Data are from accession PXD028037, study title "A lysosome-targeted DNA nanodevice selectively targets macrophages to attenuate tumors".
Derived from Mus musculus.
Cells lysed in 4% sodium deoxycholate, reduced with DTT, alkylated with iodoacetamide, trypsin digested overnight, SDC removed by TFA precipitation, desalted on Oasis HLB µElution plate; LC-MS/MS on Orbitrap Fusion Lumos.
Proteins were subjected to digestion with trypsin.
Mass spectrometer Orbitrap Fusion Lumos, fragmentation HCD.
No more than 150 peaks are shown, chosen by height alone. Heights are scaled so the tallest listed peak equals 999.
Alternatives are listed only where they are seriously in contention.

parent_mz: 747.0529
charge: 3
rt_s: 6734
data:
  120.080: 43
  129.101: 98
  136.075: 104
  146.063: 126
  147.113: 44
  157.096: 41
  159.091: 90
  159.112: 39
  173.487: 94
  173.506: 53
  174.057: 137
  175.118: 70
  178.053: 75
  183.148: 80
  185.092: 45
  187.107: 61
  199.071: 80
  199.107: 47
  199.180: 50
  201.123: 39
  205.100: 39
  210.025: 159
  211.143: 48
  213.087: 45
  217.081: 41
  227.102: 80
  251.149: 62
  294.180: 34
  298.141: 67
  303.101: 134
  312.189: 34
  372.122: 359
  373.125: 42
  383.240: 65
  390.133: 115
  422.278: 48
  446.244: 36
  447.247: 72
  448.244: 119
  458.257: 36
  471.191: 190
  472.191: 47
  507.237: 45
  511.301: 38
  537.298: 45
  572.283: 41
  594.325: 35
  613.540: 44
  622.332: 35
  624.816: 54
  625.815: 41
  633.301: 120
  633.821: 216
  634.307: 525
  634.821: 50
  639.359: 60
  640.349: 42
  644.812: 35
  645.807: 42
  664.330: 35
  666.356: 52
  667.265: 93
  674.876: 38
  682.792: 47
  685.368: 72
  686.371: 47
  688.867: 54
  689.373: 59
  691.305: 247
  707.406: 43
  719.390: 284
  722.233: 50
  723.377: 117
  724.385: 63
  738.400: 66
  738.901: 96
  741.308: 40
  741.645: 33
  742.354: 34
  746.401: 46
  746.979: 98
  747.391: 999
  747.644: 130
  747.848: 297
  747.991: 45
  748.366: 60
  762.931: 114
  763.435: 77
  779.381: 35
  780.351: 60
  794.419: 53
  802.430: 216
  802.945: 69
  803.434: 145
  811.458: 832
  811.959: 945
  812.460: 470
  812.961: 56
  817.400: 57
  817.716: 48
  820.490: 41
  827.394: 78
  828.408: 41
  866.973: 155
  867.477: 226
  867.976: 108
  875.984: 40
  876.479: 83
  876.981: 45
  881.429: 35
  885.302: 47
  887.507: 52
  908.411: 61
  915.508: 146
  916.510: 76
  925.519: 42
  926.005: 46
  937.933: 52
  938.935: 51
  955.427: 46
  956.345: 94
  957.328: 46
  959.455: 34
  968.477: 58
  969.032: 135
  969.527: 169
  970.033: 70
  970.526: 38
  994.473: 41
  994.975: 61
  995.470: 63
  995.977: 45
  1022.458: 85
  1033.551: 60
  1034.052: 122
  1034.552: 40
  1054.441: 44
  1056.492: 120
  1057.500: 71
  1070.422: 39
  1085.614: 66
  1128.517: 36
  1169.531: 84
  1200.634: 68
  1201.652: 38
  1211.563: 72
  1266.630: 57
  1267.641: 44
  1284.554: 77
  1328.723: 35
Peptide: (ac)-MESVEPPVKDGILYQQHVK
How sure: near certain, 99%
PTMs: acetylation on the N-terminus
Formula: C100H159N25O31S
Precursor mass error: +0.6 ppm
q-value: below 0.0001
Source protein: Docking protein 3 (Dok3, Q9QZK7)
Order not fixed by the main ion series: P7-V8, H17-V18
Fragment ions: 129.101 y1-H2O, 136.075 immonium Y, 146.063 a1, 147.113 y1, 174.057 b1, 294.180 internal-PPV, 303.101 b2, 372.122 b3-H2O, 373.125 b3-H2O iso1, 383.240 y3, 390.133 b3, 422.278 internal-PPVK, 458.257 y7^2, 471.191 b4-H2O, 472.191 b4-H2O iso1, 511.301 y4, 594.325 internal-PPVKDG, 622.332 y5-NH3, 639.359 y5, 689.373 y18^3, 762.931 y13^2, 763.435 y13^2 iso1, 802.430 y6, 802.945 y14-NH3^2, 803.434 y6 iso1, 811.458 y14^2, 811.959 y14^2 iso1, 812.460 y14^2 iso2, 812.961 y14^2 iso3, 866.973 y15-H2O^2, 867.477 y15-NH3^2, 867.976 y15-NH3^2 iso1, 875.984 y15^2, 876.479 y15^2 iso1, 876.981 y15^2 iso2, 915.508 y7, 916.510 y7 iso1, 925.519 y16^2, 969.032 y17^2, 969.527 y17^2 iso1, 970.033 y17^2 iso2, 970.526 y17^2 iso3, 1033.551 y18^2, 1034.052 y18^2 iso1, 1034.552 y18^2 iso2, 1085.614 y9, 1200.634 y10, 1211.563 b11, 1328.723 y11